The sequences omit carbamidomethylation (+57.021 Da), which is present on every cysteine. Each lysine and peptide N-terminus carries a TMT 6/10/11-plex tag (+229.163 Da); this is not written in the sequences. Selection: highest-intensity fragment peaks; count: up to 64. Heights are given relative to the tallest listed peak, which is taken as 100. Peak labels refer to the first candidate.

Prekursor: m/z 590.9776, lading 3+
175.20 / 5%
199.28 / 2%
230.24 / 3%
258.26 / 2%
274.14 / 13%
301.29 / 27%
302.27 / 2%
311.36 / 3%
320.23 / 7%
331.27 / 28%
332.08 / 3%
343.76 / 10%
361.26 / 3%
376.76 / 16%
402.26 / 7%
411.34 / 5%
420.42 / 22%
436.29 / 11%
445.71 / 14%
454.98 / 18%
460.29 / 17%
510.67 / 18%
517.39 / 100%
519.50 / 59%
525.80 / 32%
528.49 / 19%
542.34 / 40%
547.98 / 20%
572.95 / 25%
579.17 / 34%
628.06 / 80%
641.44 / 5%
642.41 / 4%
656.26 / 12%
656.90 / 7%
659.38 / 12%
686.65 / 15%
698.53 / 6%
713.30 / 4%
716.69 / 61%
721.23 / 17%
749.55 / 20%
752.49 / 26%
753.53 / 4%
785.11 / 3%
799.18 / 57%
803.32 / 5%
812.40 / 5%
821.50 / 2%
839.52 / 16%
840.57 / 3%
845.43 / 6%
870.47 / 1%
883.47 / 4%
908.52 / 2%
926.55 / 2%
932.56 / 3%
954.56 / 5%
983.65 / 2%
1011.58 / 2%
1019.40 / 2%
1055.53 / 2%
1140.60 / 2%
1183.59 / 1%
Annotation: 175.20 [y1+]; 274.14 [y2+]; 301.29 [b1+]; 331.27 [y3+]; 376.76 [b6++]; 420.42 [b7++]; 454.98 [b8-H2O++]; 460.29 [y4+]; 510.67 [y11++]; 517.39 [y5+]; 519.50 [b9-H2O++]; 528.49 [b9++]; 542.34 [b4+]; 547.98 [b10-H2O++]; 628.06 [b12++]; 641.44 [y7-H2O+]; 656.26 [b13++]; 659.38 [y7+]; 721.23 [b14++]; 749.55 [b15++]; 752.49 [b6+]; 753.53 [b6+ isotope]; 799.18 [b16++]; 839.52 [b7+]; 840.57 [b7+ isotope]; 845.43 [y9+]; 926.55 [b8+]; 932.56 [y10+]; 1055.53 [b9+]; 1183.59 [b11+]
Best hit: APGSPLSSEGAAGEGVR - confident
Molecular formula: C71[13C]4H124N21[15N]O27
Monoisotopic mass: 1769.9111 Da
Error: -0.1 ppm
Bonds covered: 13 of 16
Source protein: CapZ-interacting protein (RCSD1, Q6JBY9)
Residues: 213-229
Protein's organism: Homo sapiens
Precursor neutral mass: 1769.911 Da

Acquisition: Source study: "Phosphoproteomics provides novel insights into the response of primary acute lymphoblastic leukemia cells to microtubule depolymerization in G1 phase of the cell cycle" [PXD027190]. The specimen is from Homo sapiens. The sample: strain: ALL-5 primary acute lymphoblastic leukemia cells; material: cells (G1 phase, elutriated); health: acute lymphoblastic leukemia; medium: Iscove's Modified Dulbecco's Medium with supplements; extract: phosphopeptide enriched (TiO2 and Fe-NTA). Digestion enzyme: trypsin. The instrument was Orbitrap Fusion Lumos. Fragment m/z values are accurate only to about 0.5.